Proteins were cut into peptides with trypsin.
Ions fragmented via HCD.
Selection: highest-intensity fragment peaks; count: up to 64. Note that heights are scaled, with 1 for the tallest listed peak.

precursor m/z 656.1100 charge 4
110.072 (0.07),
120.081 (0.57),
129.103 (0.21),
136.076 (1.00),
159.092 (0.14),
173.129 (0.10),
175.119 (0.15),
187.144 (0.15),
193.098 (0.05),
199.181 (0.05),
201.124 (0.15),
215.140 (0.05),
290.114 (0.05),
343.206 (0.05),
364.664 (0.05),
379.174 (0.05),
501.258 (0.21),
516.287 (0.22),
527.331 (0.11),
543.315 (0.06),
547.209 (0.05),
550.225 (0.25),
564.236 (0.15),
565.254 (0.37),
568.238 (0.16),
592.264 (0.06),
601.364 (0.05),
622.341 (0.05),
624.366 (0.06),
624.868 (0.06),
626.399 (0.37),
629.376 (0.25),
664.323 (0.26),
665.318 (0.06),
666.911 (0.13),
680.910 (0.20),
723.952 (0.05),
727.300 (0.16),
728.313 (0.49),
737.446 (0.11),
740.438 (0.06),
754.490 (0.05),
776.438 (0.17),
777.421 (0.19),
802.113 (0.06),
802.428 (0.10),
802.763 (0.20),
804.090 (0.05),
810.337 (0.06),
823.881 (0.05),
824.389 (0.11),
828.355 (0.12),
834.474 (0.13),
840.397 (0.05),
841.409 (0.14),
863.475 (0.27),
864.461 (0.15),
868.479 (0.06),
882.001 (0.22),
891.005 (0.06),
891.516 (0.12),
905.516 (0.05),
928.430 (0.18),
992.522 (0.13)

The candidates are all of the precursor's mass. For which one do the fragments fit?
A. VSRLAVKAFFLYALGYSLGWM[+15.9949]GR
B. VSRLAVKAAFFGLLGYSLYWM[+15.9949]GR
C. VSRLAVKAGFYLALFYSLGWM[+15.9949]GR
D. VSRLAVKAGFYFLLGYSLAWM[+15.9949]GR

B. Matches (b and y ions) = 7 for A, 15 for B, 7 for C and 7 for D.

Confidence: firm, 99%
Fragment matches: F immonium (120.081) | Y immonium (136.076) | W immonium (159.092) | int SL-CO (173.129) | y1 (175.119) | int SL (201.124) | b3 (343.206) | y5 2+ (364.664) | y3 (379.174) | y4-CH4SO (501.258) | b5 (527.331) | y4 (565.254) | b12 2+ (624.366) | b12 2+ M+1 (624.868) | b6 (626.399) | y5-CH4SO (664.323) | b13 2+ (680.910) | y5 (728.313) | b14 2+ (737.446) | b7 (754.490) | y6-NH3 (824.389) | y6 (841.409) | b17-H2O 2+ (882.001) | b17 2+ (891.005) | y7 (928.430)